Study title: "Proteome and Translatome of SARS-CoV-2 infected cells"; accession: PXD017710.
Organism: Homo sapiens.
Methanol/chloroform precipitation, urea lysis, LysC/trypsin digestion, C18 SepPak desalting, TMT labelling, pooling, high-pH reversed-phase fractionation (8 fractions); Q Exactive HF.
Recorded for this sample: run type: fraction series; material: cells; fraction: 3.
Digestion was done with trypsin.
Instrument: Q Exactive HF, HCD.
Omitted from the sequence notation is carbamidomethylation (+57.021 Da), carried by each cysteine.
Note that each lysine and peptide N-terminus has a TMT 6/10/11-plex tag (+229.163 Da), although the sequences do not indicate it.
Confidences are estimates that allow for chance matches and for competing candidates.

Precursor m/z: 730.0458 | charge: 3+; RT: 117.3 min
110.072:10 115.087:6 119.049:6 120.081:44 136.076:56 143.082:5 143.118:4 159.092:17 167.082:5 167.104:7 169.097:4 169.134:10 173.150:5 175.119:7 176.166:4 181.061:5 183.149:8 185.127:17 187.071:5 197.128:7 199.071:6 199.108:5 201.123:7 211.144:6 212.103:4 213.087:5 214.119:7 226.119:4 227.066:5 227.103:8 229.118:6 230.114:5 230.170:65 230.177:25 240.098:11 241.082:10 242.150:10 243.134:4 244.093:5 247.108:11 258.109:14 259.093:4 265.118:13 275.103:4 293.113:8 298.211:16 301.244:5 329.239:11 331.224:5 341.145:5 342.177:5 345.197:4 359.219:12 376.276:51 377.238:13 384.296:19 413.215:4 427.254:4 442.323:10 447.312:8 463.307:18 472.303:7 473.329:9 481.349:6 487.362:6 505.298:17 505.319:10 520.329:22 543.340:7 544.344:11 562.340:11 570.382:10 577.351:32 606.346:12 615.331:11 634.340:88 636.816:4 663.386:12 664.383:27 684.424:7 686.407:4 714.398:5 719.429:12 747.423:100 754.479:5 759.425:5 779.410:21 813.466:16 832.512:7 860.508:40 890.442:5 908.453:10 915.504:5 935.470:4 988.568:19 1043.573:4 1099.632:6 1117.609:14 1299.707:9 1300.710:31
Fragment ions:
y1 +K	376.276
y2 +S	463.307
y3 +G	520.329
y4 +G	577.351
y5 +S	664.383
y6 +D	779.410
y7 +E	908.453
b1 +F	377.238
b2 +Q	505.298
b3 +E	634.340
b4 +L	747.423
b5 +I	860.508
b6 +Q	988.568
b7 +E	1117.609
y7-H2O	890.442
a3	606.346
a4	719.429
a5	832.512
int(QE-CO)	230.114
int(QE-H2O)	240.098
int(IQ)	242.150
int(EL)	243.134
int(QE)	258.109
int(EY-CO)	265.118
int(EY-H2O)	275.103
int(EY)	293.113
F immonium	120.081
Y immonium	136.076
whole tag	230.170
Proposed peptides:
#1 FQELIQEYEDSGGSK (0.99)
Modified residues: only the fixed ones
Chemical formula: C91[13C]8H152N20[15N]2O33
Monoisotopic mass: 2187.1101 Da
Precursor error: +2.5 ppm
Matched intensity: 57%
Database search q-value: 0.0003
Measured neutral mass: 2187.116 Da
Order not fixed by the main ion series: none